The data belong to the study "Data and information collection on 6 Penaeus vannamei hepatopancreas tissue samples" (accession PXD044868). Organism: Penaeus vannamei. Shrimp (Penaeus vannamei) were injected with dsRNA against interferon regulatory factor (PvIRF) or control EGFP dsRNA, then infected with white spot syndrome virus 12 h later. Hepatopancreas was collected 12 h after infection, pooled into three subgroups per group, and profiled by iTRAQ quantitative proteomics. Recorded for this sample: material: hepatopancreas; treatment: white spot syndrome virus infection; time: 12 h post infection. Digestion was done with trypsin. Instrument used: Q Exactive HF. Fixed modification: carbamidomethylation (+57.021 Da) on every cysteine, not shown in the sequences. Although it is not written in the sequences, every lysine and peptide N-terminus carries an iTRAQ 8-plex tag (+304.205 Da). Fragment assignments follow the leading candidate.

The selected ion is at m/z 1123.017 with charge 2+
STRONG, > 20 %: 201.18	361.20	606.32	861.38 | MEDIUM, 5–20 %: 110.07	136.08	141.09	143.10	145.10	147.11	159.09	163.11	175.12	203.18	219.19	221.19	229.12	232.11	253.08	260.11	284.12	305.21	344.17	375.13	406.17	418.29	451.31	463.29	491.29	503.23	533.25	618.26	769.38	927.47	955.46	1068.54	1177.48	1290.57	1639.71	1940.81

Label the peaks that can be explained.
y1 +R (175.12), y2 +W (361.20), y4 +GD (533.25), y8 (861.38), y12 (1177.48), y13 +L (1290.57), y15 +YW (1639.71), b1 +W (491.29), b2 +D (606.32), b3 +Y (769.38), b4 +W (955.46), b5 +L (1068.54), y2-NH3 (344.17), a1 (463.29), a4 (927.47), imm(Y) (136.08), imm(W) (159.09)

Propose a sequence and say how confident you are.
WDYWLGGSDAAGEGDWR (confidence 0.99)

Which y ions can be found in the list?
y1, y2, y4, y8, y12, y13 and y15.

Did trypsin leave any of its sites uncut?
No site was missed.